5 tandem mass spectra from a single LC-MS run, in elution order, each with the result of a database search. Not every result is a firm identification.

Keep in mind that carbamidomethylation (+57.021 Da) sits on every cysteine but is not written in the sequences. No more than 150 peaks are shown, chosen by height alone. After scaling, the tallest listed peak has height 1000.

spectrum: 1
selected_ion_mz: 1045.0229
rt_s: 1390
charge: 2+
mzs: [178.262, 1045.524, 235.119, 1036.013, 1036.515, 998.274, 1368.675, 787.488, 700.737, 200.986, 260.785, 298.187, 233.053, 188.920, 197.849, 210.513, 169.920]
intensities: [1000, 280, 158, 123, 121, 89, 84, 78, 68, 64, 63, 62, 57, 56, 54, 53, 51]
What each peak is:
mz,ion
1368.68,y14
235.12,b2 +HP
1036.01,precursor-H2O++
1036.52,precursor-H2O++ iso1
Suggested sequence: HPSSQLAGPGVEGGEGTQKPR (about even, 60%)
Neutral mass: 2088.031 Da

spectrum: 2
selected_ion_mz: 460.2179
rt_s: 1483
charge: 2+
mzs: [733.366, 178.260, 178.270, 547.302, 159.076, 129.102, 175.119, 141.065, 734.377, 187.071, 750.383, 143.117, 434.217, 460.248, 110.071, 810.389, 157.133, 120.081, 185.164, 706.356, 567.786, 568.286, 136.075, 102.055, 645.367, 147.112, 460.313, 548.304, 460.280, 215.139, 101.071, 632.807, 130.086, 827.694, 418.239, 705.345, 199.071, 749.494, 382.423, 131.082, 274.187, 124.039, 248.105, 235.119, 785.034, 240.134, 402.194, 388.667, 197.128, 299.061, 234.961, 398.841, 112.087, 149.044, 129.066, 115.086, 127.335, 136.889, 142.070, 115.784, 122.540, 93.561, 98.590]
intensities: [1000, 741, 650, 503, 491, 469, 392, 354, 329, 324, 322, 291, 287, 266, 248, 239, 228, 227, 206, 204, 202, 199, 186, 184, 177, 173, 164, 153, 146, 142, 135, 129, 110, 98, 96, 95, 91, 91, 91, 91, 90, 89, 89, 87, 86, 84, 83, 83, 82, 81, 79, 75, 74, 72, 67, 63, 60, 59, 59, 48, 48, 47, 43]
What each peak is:
mz,ion
175.12,y1 +R
274.19,y2 +V
434.22,y3 +C
547.30,y4 +I
733.37,y6 +GE
187.07,b2 +GE
159.08,a2
102.06,Imm-E
112.09,Imm-R-NH3
548.30,y4 iso1
Suggested sequence: GEGEICVR (almost certain, 99%)
Chemical formula: C36H62N12O14S
Intensity explained: 29%
Neutral mass: 918.421 Da
Order taken from the database: G1-E2, G3-E4

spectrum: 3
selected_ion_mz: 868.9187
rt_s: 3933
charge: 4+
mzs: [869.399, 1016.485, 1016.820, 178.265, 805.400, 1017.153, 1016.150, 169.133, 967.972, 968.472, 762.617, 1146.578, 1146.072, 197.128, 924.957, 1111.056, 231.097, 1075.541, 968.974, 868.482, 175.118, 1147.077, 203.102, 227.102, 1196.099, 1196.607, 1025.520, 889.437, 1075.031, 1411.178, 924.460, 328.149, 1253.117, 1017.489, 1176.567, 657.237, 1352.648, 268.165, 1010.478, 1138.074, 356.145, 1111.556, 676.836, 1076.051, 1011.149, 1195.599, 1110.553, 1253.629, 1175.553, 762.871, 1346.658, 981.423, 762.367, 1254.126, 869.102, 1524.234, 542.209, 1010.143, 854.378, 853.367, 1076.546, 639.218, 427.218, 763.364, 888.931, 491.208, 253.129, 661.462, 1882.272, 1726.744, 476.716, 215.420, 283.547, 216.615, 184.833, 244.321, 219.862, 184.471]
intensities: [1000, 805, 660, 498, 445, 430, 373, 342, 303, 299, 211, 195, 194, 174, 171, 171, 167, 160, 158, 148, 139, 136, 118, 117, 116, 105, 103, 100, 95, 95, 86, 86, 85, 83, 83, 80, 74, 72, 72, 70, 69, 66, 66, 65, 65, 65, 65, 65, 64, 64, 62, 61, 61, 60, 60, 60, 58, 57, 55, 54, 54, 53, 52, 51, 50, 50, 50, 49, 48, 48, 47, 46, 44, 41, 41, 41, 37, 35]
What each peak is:
mz,ion
175.12,y1 +R
888.93,y14++
924.46,y15++ +A
967.97,y16++ +S
1075.03,y18++ +TI
1110.55,y19++ +A
1146.07,y20++ +A
1195.60,y21++ +V
1253.12,y22++ +D
1016.15,y27+++
231.10,b2 +TE
328.15,b3 +P
427.22,b4 +V
203.10,a2
356.15,internal PEE
542.21,internal PEEGE
657.24,internal PEEGED
889.44,y14++ iso1
924.96,y15++ iso1
968.47,y16++ iso1
968.97,y16++ iso2
1016.49,y27+++ iso1
1016.82,y27+++ iso2
1017.15,y27+++ iso3
1075.54,y18++ iso1
1076.05,y18++ iso2
1076.55,y18++ iso3
1146.58,y20++ iso1
1147.08,y20++ iso2
1196.10,y21++ iso1
1196.61,y21++ iso2
1253.63,y22++ iso1
1254.13,y22++ iso2
Suggested sequence: TEPVPEEGEDVAATISATETLSEEEREELRR (highly likely, 90%)
Chemical formula: C143H234N40O60
Intensity explained: 52%
Neutral mass: 3471.646 Da
Order taken from the database: T1-E2, P5-E9, T14-I15, T18-R30

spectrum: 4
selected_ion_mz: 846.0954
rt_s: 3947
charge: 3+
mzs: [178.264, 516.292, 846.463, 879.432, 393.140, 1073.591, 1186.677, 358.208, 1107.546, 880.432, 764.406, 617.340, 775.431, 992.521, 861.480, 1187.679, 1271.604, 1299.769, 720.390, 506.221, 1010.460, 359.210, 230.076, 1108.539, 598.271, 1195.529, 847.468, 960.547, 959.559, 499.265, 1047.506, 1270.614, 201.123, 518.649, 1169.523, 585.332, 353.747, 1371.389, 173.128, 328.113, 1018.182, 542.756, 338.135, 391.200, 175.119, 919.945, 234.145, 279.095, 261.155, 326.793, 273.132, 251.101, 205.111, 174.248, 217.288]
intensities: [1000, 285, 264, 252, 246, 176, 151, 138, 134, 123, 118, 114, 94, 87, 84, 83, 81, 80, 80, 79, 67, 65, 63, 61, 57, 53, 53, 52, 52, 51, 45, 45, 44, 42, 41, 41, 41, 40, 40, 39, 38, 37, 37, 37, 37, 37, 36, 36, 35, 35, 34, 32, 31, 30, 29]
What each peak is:
mz,ion
261.16,y2 +NK
358.21,y3 +P
585.33,y5 +NI
861.48,y7 +YL
960.55,y8 +V
279.10,b2 +YD
720.39,b6
1047.51,b9 +PDD
919.95,b16++
251.10,a2
359.21,y3 iso1
Suggested sequence: YDKLTVPDDIAANCVYLNIPNK (highly likely, 90%)
Chemical formula: C113H178N28O36S
Intensity explained: 12%
Neutral mass: 2535.264 Da
Order taken from the database: Y1-D2, K3-V6, P7-D9, I10-C14, N18-I19, N21-K22
Likely interfering peptide: ITYHPDGPEGQAYDIDFTPPFR [z=3] - y1 175.12, y4 516.29, y5 617.34, y6 764.41, y7 879.43, y8 992.52, b9 1010.46, y9 1107.55, b11 1195.53, y10 1270.61

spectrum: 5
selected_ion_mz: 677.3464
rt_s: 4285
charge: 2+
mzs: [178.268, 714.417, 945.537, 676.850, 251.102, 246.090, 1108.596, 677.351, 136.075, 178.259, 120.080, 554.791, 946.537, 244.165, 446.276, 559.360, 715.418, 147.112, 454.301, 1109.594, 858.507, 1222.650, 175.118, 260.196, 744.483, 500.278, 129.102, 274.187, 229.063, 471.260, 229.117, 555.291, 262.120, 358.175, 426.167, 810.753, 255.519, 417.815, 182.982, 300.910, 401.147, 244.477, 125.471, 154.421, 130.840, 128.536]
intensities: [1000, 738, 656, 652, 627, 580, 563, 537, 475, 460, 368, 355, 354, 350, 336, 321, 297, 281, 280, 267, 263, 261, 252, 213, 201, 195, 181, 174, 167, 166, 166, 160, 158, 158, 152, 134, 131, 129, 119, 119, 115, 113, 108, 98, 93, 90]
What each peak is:
mz,ion
147.11,y1 +K
260.20,y2 +L
446.28,y3 +W
559.36,y4 +I
858.51,y7 +DAI
945.54,y8 +S
1108.60,y9 +Y
1222.65,y10 +N
246.09,b2 +MN
129.10,y1-H2O
229.06,b2-NH3
136.08,Imm-Y
946.54,y8 iso1
1109.59,y9 iso1
Suggested sequence: MNYSDAIIWLK (almost certain, 99%)
Chemical formula: C63H96N14O17S
Intensity explained: 36%
Neutral mass: 1352.678 Da
Order taken from the database: D5-I7

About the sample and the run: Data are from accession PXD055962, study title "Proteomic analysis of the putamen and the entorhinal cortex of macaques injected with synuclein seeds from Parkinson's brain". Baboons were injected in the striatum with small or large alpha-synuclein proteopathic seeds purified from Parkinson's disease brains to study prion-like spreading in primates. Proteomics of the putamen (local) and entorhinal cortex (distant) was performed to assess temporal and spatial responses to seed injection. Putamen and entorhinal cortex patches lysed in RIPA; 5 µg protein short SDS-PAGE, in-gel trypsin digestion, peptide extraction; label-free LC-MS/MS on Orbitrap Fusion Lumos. Sample conditions: organism: Papio (baboon). Protease for the digest: trypsin. Instrument = Orbitrap Fusion Lumos; fragmentation = HCD.